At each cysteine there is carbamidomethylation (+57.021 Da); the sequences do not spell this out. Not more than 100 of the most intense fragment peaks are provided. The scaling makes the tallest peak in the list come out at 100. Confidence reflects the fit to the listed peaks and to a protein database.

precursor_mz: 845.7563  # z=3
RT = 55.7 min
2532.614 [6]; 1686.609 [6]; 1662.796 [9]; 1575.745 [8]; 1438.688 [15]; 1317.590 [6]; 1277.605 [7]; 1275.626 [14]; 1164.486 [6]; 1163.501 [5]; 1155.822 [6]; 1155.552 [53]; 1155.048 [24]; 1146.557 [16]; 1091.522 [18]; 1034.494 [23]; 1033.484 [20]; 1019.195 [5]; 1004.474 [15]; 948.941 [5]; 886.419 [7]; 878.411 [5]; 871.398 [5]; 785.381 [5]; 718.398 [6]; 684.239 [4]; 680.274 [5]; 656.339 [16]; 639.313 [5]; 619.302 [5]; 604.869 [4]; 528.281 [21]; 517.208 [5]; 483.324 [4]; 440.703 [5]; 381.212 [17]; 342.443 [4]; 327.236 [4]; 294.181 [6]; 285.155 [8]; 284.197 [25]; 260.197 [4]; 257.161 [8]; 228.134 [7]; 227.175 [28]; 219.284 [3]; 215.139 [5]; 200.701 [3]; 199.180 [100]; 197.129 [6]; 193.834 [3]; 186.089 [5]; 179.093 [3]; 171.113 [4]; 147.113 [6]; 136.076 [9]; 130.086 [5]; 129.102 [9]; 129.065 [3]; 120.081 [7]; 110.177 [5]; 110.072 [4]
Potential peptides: {"ILGAGVQAYSHYEIFTEQFSFK": "99%"}
Modified residues: none
Elemental formula: C120H171N27O34
Intensity explained: 62%
From protein: Ketimine reductase mu-crystallin (CRYM, Q14894)
Protein's organism: Homo sapiens
Precursor neutral mass: 2534.247 Da
Residues whose order the peaks leave open: A4-Q7, A8-S10, E13-T16
Peak assignments: 199.180 (a2), 1155.552 (y20^2 isotope), 227.175 (b2), 284.197 (b3), 1155.048 (y20^2), 528.281 (y4), 381.212 (y3), 656.339 (y5), 1438.688 (y11), 1275.626 (y10), 129.102 (y1-H2O), 136.076 (immonium Y), 285.155 (int. GVQ), 1575.745 (y12), 228.134 (int. VQ), 120.081 (immonium F), 294.181 (y2), 147.113 (y1), 785.381 (y6), 948.941 (y15^2), 186.089 (int. GAG), 130.086 (y1-NH3), 639.313 (y5-NH3), 110.072 (immonium H), 171.113 (int. LG), 129.065 (int. GA)

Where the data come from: Organism of origin: Homo sapiens. Fragmentation | HCD.